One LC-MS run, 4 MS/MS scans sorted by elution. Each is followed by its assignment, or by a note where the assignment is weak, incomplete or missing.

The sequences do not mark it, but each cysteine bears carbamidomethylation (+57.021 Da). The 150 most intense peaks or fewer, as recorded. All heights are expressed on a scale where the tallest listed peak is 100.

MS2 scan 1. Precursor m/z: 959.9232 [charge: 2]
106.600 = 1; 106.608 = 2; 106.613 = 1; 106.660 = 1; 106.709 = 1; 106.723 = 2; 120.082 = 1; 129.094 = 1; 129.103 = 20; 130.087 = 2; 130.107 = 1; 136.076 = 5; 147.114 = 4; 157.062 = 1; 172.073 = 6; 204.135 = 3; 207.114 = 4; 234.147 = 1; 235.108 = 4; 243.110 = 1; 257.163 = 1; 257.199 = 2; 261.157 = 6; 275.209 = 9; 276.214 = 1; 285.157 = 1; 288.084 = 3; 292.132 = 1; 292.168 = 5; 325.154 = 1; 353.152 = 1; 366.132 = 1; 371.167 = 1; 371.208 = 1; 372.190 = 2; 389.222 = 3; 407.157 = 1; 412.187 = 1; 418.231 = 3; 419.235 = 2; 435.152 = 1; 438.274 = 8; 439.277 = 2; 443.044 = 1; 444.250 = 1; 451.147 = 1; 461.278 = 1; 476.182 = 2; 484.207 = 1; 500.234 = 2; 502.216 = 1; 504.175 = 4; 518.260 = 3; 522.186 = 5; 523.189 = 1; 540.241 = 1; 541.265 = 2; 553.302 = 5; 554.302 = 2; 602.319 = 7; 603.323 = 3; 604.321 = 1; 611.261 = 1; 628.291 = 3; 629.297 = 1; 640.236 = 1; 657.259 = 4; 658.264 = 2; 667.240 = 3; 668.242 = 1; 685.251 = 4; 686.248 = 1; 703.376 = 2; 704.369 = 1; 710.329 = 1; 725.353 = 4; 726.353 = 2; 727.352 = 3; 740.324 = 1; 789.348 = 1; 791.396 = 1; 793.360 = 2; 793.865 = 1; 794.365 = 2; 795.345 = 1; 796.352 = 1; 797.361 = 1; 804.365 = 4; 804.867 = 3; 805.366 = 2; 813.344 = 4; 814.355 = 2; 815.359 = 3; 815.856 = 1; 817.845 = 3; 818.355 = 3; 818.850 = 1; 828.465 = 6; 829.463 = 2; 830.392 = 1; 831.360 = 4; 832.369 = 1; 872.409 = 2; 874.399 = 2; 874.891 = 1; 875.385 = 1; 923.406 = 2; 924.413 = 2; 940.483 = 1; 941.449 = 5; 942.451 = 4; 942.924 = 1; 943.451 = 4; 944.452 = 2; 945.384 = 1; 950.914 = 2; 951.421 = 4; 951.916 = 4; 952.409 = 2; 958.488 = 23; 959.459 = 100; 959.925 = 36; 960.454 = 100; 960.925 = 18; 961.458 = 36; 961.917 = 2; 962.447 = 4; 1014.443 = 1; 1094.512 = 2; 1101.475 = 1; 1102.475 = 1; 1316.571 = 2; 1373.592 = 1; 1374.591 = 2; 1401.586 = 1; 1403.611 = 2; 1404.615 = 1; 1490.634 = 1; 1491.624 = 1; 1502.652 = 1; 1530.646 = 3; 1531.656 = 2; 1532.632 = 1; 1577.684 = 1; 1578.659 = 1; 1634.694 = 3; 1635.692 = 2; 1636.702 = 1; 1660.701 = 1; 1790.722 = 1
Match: not identified

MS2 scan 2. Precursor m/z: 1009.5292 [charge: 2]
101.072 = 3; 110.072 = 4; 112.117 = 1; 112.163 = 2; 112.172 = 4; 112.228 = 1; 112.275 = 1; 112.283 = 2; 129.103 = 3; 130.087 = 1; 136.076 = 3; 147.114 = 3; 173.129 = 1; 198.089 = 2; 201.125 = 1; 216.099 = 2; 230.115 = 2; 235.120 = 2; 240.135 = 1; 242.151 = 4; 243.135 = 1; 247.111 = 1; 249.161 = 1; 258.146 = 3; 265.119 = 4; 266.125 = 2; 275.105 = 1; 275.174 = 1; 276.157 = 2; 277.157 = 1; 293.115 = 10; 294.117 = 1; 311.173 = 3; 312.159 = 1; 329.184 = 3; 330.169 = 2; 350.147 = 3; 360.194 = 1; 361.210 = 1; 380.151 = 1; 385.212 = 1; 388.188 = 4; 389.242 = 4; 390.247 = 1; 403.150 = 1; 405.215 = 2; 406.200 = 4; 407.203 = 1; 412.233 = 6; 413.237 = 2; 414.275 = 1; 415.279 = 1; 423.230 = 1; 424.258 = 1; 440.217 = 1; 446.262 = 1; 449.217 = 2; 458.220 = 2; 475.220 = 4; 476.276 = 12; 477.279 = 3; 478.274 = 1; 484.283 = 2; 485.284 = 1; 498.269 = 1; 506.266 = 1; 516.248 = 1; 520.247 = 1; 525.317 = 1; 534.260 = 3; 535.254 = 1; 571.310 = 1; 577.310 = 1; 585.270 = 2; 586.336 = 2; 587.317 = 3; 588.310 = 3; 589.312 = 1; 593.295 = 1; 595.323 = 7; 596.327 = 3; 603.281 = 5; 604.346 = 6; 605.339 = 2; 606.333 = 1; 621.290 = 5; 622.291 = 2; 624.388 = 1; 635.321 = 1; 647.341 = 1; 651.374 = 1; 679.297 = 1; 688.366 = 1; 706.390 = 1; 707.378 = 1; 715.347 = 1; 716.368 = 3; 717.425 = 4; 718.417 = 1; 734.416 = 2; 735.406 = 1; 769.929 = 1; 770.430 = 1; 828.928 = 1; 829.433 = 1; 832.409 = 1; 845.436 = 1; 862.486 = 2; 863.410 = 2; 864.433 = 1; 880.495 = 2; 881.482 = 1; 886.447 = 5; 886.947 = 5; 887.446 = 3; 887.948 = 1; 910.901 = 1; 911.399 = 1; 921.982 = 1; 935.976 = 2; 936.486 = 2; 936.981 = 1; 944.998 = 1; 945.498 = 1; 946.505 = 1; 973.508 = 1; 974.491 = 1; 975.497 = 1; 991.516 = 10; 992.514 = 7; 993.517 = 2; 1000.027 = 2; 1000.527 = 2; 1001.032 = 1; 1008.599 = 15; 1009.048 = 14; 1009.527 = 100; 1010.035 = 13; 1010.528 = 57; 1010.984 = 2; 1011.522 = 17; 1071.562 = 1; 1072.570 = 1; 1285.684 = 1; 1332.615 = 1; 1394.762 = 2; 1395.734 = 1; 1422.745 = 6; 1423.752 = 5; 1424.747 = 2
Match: YVTDRPIPEITHPHDVK as its M+1 isotope
Confidence: very likely
Close rivals: nothing close
Labelled peaks:
| m/z | ion |
|---|---|
| 110.07 | imm. H |
| 129.10 | y1-H2O |
| 130.09 | y1-NH3 |
| 136.08 | imm. Y |
| 147.11 | y1 |
| 361.21 | y3 |
| 498.27 | y4 |
| 577.31 | y5-H2O |
| 595.32 | y5 |
| 596.33 | y5 M+1 |
| 635.32 | b5 |
| 715.35 | b6-NH3 |
| 769.93 | y13²⁺ |
| 770.43 | y13²⁺ M+1 |
| 828.93 | b14²⁺ |
| 829.43 | b14²⁺ M+1 |
| 886.45 | b15²⁺ |
| 886.95 | b15²⁺ M+1 |
| 887.45 | b15²⁺ M+2 |
| 887.95 | b15²⁺ M+3 |
| 935.98 | b16²⁺ |
| 946.51 | y8 |
| 1000.03 | precursor-H2O²⁺ |
| 1000.53 | precursor-NH3²⁺ |
| 1001.03 | precursor-NH3²⁺ M+1 |
| 1071.56 | b9 |
| 1072.57 | b9 M+1 |
| 1285.68 | b11 |
| 1422.75 | b12 |
| 1423.75 | b12 M+1 |
| 1424.75 | b12 M+2 |

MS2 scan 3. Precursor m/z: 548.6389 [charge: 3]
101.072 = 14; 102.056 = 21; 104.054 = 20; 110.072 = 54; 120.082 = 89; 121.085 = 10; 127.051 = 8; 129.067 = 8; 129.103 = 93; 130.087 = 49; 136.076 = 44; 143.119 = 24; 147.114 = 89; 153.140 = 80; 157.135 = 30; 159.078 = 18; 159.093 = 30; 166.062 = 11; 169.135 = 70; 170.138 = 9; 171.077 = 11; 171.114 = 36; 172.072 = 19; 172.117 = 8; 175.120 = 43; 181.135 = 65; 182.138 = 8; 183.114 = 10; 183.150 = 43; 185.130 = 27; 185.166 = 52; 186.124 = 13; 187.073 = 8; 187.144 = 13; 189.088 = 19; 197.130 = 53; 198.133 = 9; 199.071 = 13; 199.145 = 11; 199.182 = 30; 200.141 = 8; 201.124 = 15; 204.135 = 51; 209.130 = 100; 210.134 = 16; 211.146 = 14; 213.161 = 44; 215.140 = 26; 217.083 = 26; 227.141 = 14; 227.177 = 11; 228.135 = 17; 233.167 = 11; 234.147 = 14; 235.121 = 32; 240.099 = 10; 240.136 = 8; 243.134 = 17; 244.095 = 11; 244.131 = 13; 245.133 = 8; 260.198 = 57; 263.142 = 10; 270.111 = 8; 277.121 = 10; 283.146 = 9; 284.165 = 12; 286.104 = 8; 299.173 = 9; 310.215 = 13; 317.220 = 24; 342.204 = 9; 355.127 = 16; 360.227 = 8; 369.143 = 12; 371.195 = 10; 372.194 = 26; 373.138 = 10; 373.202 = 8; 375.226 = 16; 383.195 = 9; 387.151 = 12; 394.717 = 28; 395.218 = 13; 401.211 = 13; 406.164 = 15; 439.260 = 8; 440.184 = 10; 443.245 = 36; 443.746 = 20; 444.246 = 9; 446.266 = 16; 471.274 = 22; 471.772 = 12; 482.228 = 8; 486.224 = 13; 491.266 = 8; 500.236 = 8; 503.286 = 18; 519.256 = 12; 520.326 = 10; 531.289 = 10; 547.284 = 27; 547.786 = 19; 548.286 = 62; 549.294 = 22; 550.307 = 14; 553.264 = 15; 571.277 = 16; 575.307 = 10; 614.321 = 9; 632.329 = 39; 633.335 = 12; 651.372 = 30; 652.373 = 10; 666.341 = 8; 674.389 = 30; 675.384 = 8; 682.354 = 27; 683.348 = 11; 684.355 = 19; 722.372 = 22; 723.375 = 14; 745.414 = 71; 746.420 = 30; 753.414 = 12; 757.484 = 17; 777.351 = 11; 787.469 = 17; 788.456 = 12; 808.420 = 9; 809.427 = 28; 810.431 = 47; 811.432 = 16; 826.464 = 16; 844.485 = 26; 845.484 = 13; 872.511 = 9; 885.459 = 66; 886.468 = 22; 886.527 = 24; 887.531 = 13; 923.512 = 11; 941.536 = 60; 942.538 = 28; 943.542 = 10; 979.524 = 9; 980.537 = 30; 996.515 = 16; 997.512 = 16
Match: LASESTLPVIEQDLK as its M+1 isotope
Confidence: near certain
Close rivals: nothing close
Labelled peaks:
| m/z | ion |
|---|---|
| 101.07 | imm. Q |
| 102.06 | imm. E |
| 129.10 | y1-H2O |
| 130.09 | y1-NH3 |
| 147.11 | y1 |
| 157.14 | a2 |
| 185.13 | b2 |
| 260.20 | y2 |
| 310.22 | internal LPV |
| 342.20 | internal VIE |
| 355.13 | internal EQD-H2O |
| 371.20 | internal IEQ |
| 373.14 | internal EQD |
| 375.23 | y3 |
| 383.20 | b4-H2O |
| 439.26 | internal PVIE |
| 471.27 | y8²⁺ |
| 471.77 | y8²⁺ M+1 |
| 486.22 | internal IEQD |
| 503.29 | y4 |
| 571.28 | b6-H2O |
| 614.32 | y5-H2O |
| 632.33 | y5 |
| 633.34 | y5 M+1 |
| 684.36 | b7-H2O |
| 745.41 | y6 |
| 746.42 | y6 M+1 |
| 844.49 | y7 |
| 845.48 | y7 M+1 |
| 941.54 | y8 |
| 942.54 | y8 M+1 |
| 943.54 | y8 M+2 |

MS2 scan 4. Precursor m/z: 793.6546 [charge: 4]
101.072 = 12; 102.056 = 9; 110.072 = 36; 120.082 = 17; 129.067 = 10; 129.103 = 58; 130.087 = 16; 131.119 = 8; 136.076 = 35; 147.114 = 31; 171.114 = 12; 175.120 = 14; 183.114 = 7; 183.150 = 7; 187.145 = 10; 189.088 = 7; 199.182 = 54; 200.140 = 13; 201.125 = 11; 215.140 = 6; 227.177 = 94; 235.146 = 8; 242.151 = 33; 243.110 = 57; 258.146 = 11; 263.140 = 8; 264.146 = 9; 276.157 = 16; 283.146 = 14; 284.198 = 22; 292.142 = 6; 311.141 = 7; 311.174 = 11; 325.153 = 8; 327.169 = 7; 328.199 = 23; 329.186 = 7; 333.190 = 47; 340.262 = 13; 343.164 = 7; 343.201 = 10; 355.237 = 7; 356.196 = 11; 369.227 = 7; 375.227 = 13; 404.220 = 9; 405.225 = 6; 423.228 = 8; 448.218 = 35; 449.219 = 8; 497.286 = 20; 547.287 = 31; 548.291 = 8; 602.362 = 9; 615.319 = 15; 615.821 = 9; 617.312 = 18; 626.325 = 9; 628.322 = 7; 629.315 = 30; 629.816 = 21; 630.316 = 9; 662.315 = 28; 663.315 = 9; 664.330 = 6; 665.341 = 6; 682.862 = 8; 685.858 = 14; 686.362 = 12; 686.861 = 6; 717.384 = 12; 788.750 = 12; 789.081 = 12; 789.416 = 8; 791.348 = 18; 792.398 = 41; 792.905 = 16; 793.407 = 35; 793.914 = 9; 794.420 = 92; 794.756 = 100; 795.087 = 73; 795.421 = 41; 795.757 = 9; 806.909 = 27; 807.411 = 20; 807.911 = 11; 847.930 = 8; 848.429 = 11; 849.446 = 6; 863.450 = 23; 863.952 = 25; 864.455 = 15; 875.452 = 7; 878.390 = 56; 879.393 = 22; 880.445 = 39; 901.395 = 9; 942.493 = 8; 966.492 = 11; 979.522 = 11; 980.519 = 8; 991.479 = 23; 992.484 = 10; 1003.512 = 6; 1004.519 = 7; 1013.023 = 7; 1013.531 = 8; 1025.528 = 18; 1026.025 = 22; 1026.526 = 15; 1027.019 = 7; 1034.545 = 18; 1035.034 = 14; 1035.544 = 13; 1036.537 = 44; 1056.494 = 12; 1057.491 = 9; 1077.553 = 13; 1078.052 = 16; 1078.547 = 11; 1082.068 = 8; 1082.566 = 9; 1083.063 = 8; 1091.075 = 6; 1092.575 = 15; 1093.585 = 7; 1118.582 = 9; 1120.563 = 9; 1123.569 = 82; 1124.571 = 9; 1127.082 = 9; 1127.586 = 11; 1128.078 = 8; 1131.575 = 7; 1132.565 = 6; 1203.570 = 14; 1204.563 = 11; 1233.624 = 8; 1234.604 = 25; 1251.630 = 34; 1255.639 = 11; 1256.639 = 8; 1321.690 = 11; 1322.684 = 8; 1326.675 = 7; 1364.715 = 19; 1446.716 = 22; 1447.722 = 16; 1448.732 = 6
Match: AGNIPERPCIVNPGHIPSASILSEDVN(deam)GTR
Confidence: very likely
Close rivals: nothing close
Labelled peaks:
| m/z | ion |
|---|---|
| 101.07 | a2 |
| 102.06 | imm. E |
| 110.07 | imm. H |
| 129.07 | b2 |
| 175.12 | y1 |
| 243.11 | b3 |
| 292.14 | internal PGH |
| 311.17 | internal VNP |
| 328.20 | a4 |
| 333.19 | y3 |
| 343.16 | internal PSAS |
| 356.20 | b4 |
| 405.23 | internal PGHI |
| 448.22 | y4 |
| 449.22 | y4 M+1 |
| 547.29 | y5 |
| 548.29 | y5 M+1 |
| 662.32 | y6 |
| 663.32 | y6 M+1 |
| 806.91 | b15²⁺ |
| 807.41 | b15²⁺ M+1 |
| 807.91 | b15²⁺ M+2 |
| 863.45 | b16²⁺ |
| 863.95 | b16²⁺ M+1 |
| 864.46 | b16²⁺ M+2 |
| 878.39 | y8 |
| 879.39 | y8 M+1 |
| 991.48 | y9 |
| 992.48 | y9 M+1 |
| 1025.53 | b20-H2O²⁺ |
| 1026.03 | b20-H2O²⁺ M+1 |
| 1026.53 | b20-H2O²⁺ M+2 |
| 1027.02 | b20-H2O²⁺ M+3 |
| 1082.07 | b21-H2O²⁺ |
| 1082.57 | b21-H2O²⁺ M+1 |
| 1083.06 | b21-H2O²⁺ M+2 |
| 1091.08 | b21²⁺ |
| 1446.72 | y14 |
| 1447.72 | y14 M+1 |
| 1448.73 | y14 M+2 |

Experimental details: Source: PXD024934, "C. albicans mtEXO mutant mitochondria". Sampled organism(s): Candida albicans. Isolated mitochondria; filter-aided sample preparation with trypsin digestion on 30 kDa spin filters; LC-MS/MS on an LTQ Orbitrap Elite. Recorded for this sample: material: isolated mitochondria; extract: FASP trypsin digest. The peptides result from digestion with trypsin. Measured on LTQ Orbitrap Elite (HCD).